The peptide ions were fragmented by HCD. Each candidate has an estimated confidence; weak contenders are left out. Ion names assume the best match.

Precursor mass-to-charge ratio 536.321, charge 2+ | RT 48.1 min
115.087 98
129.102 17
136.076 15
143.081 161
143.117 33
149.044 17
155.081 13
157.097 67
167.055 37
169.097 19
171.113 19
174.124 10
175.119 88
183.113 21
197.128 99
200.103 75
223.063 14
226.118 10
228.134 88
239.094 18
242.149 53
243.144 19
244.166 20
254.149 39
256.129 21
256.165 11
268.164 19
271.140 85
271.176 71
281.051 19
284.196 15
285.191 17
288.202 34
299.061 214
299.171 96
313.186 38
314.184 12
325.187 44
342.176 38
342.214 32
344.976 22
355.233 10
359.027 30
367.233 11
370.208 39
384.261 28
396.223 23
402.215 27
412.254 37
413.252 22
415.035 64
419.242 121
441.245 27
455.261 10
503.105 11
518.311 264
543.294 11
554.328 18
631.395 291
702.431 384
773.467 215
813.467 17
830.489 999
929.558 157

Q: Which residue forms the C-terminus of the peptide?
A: Arginine, symbol R.

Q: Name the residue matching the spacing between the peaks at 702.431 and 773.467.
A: The gap comes to 71.036. The residue that fits is alanine (A), residue mass 71.037.

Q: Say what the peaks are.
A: 115.087 is a2 | 129.102 is int VG-CO | 143.081 is b2 | 143.117 is int AV-CO | 157.097 is int VG | 171.113 is int AV | 175.119 is y1 | 200.103 is int GAA | 228.134 is int AVG | 242.149 is b3 | 256.165 is int AAL | 271.176 is y2-NH3 | 284.196 is int ALV | 288.202 is y2 | 299.171 is b4 | 313.186 is int GAAL | 342.214 is a5 | 355.233 is int AALV | 370.208 is b5 | 402.215 is y3-NH3 | 413.252 is a6 | 419.242 is y3 | 441.245 is b6 | 518.311 is y4 | 554.328 is b7 | 631.395 is y5 | 702.431 is y6 | 773.467 is y7 | 813.467 is y8-NH3 | 830.489 is y8 | 929.558 is y9

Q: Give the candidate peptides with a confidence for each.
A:
1) AAVGAALVMLR [confident, 99%]

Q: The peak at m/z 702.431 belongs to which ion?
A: The signal at m/z 702.431 corresponds to y6, namely the last 6 residues (ALVMLR), charge 1+.